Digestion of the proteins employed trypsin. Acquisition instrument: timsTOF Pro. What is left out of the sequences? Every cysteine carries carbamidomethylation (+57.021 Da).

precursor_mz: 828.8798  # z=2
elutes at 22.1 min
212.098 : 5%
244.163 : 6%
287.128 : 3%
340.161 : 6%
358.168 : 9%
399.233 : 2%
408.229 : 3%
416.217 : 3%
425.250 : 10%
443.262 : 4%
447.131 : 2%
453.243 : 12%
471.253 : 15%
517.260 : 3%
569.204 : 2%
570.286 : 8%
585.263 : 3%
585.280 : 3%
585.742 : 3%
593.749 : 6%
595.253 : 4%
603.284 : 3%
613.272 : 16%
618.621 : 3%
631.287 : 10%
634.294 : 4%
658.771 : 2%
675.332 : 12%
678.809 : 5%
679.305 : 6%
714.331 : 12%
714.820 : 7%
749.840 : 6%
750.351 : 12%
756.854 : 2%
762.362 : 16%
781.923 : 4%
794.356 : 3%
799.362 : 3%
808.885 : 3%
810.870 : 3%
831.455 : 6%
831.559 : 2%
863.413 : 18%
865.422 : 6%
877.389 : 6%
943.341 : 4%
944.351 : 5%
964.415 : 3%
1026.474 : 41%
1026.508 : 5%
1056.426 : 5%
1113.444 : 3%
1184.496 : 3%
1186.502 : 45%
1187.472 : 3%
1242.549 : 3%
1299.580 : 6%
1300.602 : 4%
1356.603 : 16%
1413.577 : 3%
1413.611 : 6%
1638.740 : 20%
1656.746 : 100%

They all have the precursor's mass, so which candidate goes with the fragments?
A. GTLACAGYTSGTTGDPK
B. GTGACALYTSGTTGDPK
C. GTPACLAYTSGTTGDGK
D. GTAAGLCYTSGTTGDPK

D

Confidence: 99%
Ions assigned: 244.163: y2; 340.161: b5-18; 358.168: b5; 416.217: y4; 443.262: a6; 453.243: b6-18; 471.253: b6; 517.260: y5; 593.749: y11(2+); 613.272: b7-18; 631.287: b7; 675.332: y7; 678.809: y13(2+); 679.305: y13(2+) M+1; 714.331: y14(2+); 749.840: y15(2+); 762.362: y8; 794.356: b8; 863.413: y9; 877.389: b9-18; 964.415: b10-18; 1026.474: y10; 1186.502: y11; 1299.580: y12; 1356.603: y13; 1413.611: b15; 1656.746: precursor